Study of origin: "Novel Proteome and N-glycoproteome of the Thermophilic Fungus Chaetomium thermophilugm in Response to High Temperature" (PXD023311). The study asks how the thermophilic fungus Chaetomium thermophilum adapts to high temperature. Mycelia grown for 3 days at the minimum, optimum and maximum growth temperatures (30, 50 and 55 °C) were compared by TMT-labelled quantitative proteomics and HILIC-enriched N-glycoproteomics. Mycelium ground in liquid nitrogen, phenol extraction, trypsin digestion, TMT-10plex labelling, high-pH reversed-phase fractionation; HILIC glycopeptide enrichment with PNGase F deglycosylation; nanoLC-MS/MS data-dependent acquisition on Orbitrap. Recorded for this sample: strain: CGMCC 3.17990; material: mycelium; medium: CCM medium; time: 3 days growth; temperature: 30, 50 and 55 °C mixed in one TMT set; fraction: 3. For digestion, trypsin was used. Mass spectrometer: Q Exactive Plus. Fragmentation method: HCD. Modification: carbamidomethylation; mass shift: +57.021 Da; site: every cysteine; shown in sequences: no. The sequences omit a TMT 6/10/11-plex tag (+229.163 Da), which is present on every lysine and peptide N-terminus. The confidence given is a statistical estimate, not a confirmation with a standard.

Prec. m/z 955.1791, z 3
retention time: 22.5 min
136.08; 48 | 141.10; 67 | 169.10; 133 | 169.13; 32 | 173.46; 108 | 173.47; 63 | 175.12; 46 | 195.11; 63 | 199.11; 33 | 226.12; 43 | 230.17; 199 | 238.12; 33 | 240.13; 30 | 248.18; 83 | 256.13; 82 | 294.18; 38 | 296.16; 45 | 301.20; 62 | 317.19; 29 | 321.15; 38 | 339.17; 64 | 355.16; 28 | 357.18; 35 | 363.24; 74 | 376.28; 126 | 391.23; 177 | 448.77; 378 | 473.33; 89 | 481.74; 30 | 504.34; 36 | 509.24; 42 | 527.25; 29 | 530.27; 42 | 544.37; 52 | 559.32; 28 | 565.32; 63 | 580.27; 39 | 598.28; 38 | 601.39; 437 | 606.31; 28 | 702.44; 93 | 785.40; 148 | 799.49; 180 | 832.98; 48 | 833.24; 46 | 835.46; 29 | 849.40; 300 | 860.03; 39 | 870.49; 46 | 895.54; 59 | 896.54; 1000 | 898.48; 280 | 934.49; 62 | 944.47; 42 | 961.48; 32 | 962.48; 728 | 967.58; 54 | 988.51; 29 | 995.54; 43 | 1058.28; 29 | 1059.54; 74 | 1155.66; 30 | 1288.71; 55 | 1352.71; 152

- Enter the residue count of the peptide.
  24 amino acid residues.

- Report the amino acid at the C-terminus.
  K = lysine.

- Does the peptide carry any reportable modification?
  Yes, it bears oxidation on M1.

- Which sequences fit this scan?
  1. M(+15.99)QTGGELPPPVPASTSTAPPTPQK (confidence 99%)

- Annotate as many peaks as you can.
  376.28 is y1; 504.34 is y2; 601.39 is y3; 301.20 is y3²⁺; 702.44 is y4; 799.49 is y5; 896.54 is y6; 448.77 is y6²⁺; 967.58 is y7; 1155.66 is y9; 606.31 is b3; 849.40 is b6; 962.48 is b7; 1059.54 is b8; 1352.71 is b11; 785.40 is b6-CH4SO; 944.47 is b7-H2O; 995.54 is b8-CH4SO; 1288.71 is b11-CH4SO; 934.49 is a7; 141.10 is int. PA-CO; 169.10 is int. PA; 195.11 is int. PP; 199.11 is int. PT; 226.12 is int. PQ; 238.12 is int. PAS-H2O; 256.13 is int. PAS; 294.18 is int. PPV; 296.16 is int. PPT; 357.18 is int. GGEL; 391.23 is int. PPPV; 559.32 is int. PPPVPA; 230.17 is whole tag

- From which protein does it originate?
  Uncharacterized protein (CTHT_0015210, G0S1X7, Chaetomium thermophilum), residues 160 to 183.

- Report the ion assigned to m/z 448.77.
  m/z: 448.77 | Ion: y6²⁺ | Description: the last 6 residues (PPTPQK), charge 2+